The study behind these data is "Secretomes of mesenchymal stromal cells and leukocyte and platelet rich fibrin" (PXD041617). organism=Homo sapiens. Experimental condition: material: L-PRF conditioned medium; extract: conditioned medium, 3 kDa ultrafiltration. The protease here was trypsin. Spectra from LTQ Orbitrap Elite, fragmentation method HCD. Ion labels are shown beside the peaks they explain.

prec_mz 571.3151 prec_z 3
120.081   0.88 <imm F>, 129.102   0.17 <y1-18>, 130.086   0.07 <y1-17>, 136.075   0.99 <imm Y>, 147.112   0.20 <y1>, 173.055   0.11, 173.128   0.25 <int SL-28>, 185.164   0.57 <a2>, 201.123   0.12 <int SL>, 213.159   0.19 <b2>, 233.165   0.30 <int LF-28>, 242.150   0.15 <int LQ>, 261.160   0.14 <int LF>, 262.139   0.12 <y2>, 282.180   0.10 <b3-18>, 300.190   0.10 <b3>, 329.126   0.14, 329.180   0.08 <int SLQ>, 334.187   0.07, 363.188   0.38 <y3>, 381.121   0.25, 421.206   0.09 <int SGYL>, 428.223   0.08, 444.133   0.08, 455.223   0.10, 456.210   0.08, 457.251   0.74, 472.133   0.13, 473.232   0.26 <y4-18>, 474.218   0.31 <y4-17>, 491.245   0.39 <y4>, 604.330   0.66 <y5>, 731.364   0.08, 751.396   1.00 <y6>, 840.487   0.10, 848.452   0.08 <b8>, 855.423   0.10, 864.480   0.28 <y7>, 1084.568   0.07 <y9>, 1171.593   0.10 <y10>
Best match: LVSLQSGYLFIQTDK - 0.99
Modifications: none
Elemental formula: C79H126N18O24
Theoretical neutral mass: 1710.9192 Da
Share of listed intensity explained: 80%
Cleavages seen: 11 of 14
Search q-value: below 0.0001
Protein: Complement C3 (C3, P01024)
Position in protein: 122-136
Observed mass: 1710.923 Da